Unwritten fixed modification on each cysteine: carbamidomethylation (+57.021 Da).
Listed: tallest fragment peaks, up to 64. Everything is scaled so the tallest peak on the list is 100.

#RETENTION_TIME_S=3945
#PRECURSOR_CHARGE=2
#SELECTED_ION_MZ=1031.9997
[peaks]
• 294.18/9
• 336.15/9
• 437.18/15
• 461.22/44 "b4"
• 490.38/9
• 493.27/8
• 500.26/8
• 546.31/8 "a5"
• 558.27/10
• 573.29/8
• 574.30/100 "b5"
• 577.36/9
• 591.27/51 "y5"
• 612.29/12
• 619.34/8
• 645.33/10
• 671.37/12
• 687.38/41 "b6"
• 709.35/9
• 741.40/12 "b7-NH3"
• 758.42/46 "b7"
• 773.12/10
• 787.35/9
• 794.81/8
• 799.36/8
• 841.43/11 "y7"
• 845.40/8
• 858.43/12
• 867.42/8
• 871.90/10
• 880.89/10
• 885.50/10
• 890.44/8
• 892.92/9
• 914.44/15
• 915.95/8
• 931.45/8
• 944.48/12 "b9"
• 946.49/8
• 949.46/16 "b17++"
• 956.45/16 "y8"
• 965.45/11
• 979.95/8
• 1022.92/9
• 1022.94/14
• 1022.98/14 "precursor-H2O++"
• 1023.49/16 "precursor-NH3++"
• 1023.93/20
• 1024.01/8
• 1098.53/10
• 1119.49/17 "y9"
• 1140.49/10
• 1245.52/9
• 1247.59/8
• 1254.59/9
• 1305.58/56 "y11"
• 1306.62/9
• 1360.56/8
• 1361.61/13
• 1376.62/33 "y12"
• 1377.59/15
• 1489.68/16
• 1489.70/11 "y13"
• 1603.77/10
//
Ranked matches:
* GFQQILAGEYDHLPEQAF [99%]
Precursor mass error: +2.5 ppm | Share of listed intensity explained: 52% | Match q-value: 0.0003 | Protein match: ATP synthase F(1) complex subunit beta, mitochondrial (ATP5F1B, P06576) | Location: 490-507 | Organism: Homo sapiens | Measured neutral mass: 2061.985 Da

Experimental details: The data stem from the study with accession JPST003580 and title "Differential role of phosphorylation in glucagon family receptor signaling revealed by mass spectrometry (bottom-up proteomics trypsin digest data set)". Organism: Homo sapiens. Conditions of this sample: strain: FreeStyle 293-F; material: cells; treatment: vehicle (DMSO); time: 10 min. Proteolysis: trypsin.